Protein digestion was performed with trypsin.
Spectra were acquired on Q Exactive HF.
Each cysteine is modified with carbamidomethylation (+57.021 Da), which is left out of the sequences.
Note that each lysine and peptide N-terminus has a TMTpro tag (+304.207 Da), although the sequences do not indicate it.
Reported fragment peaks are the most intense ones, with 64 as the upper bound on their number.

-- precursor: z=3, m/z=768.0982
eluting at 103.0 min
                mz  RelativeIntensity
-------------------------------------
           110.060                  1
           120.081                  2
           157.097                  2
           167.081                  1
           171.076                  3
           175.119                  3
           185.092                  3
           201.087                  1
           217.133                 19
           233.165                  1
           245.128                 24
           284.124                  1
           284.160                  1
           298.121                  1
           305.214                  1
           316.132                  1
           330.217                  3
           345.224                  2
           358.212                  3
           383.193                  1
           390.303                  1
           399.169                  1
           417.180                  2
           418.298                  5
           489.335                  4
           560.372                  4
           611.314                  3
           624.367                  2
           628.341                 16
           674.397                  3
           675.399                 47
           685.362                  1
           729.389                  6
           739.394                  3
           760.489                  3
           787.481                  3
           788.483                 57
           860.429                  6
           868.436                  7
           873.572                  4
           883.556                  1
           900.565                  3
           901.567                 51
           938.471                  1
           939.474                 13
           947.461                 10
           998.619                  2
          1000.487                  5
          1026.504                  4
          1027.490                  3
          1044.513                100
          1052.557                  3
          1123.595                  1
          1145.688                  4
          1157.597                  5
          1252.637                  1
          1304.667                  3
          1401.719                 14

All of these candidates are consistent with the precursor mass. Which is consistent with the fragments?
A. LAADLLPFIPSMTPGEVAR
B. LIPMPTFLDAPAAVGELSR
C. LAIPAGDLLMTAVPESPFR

Option A. Counting the matched b and y ions gives 18 for A, 2 for B and 3 for C.

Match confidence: 99%
Assignments:
imm F 120.081
PS-CO internal 157.097
PS-H2O internal 167.081
y1 175.119
PS internal 185.092
PF-CO internal 217.133
PF internal 245.128
PGE internal 284.124
PSM-H2O internal 298.121
whole tag 305.214
PSM internal 316.132
y3 345.224
LPF internal 358.212
PGEV internal 383.193
a1 390.303
PSMT internal 417.180
b1 418.298
b2 489.335
b3 560.372
y6-NH3 611.314
y6 628.341
b4 675.399
y7 729.389
a5 760.489
b5 788.483
y8 860.429
a6 873.572
b6-H2O 883.556
b6 901.567
y9 947.461
b7 998.619
y10-H2O 1026.504
y10-NH3 1027.490
y10 1044.513
b8 1145.688
y11 1157.597
y12 1304.667
y13 1401.719